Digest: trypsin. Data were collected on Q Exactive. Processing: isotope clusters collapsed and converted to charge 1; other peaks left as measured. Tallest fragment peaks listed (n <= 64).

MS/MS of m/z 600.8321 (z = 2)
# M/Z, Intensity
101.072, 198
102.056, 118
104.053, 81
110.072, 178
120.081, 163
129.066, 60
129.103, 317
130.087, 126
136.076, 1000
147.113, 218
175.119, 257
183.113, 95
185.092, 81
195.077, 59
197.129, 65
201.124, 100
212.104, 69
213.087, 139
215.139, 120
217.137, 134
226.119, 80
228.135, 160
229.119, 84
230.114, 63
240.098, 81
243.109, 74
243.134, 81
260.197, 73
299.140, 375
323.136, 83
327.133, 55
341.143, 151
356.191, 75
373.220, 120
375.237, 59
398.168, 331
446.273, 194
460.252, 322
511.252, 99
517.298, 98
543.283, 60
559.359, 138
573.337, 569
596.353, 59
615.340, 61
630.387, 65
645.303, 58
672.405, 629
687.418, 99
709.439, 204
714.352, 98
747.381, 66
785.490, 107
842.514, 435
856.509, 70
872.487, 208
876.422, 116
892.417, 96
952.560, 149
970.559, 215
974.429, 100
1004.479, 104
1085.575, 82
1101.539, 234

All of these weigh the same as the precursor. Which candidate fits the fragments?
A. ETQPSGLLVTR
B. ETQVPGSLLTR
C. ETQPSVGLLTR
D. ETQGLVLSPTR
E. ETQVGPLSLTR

Choose D, ETQGLVLSPTR. Series b and y, matched ions: 4 for A, 3 for B, 4 for C, 7 for D and 3 for E.

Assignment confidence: 99%
Ions assigned:
m/z 101.07: imm. Q
m/z 102.06: a1
m/z 175.12: y1
m/z 213.09: b2-H2O
m/z 341.14: b3-H2O
m/z 356.19: y3-NH3
m/z 373.22: y3
m/z 398.17: b4-H2O
m/z 460.25: y4
m/z 511.25: b5-H2O
m/z 573.34: y5
m/z 672.41: y6
m/z 785.49: y7
m/z 842.51: y8
m/z 952.56: y9-H2O